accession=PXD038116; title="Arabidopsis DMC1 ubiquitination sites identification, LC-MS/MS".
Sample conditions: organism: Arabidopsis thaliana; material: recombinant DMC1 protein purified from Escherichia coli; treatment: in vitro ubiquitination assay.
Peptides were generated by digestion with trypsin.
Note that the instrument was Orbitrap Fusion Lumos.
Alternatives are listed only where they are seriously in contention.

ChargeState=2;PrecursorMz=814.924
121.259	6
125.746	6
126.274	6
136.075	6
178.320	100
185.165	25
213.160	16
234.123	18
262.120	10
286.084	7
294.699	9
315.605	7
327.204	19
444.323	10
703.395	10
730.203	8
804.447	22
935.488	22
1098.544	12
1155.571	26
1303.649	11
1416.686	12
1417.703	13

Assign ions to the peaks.
444.323 [y4], 703.395 [y7 +GSD], 804.447 [y8 +T], 935.488 [y9 +M], 1098.544 [y10 +Y], 1155.571 [y11 +G], 1416.686 [y13 +NF], 213.160 [b2 +IV], 327.204 [b3 +N], 185.165 [a2], 234.123 [NF-CO internal], 262.120 [NF internal], 136.075 [Y immonium]

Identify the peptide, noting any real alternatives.
IVNFGYMTGSDALIK (near certain, 99%)

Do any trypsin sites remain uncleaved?
It has none.

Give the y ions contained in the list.
y4, y7, y8, y9, y10, y11 and y13.

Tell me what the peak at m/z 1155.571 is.
The signal at m/z 1155.571 corresponds to y11, namely the last 11 residues (GYMTGSDALIK), charge 1+.

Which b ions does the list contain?
b2 and b3.